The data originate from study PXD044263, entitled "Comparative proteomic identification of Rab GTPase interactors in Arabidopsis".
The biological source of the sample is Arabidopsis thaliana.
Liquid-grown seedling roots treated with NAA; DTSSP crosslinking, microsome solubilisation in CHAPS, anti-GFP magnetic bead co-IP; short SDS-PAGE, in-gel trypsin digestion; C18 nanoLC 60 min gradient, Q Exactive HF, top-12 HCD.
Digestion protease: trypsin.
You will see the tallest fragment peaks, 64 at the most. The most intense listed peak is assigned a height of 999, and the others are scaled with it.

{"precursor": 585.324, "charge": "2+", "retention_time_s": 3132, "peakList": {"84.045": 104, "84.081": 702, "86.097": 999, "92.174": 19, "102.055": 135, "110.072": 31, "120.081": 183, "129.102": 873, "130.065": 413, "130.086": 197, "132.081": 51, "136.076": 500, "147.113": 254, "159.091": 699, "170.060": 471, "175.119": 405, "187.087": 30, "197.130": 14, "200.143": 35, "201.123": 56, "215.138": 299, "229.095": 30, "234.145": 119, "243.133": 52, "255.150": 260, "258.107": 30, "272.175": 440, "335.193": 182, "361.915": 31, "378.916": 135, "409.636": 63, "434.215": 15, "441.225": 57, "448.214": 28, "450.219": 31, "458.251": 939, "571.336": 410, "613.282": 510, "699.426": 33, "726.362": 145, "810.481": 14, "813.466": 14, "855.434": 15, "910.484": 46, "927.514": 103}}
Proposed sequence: LENNKIPWR
Estimated confidence: very high, 99%
Elemental formula: C53H84N16O14
Calculated monoisotopic mass: 1168.6353 Da
Intensity explained: 49%
Cleavages seen: 6 of 8
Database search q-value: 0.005
Measured neutral mass: 1168.633 Da
Residues the ladder does not order: L1-E2, P7-W8
Labelled peaks:
84.045 imm. E-H2O
84.081 imm. K-NH3
86.097 imm. L/I
102.055 imm. E
159.091 imm. W
175.119 y(1)
215.138 a(2)
243.133 b(2)
441.225 y(3)-NH3
458.251 y(3)
571.336 y(4)
699.426 y(5)
813.466 y(6)
910.484 y(7)-NH3
927.514 y(7)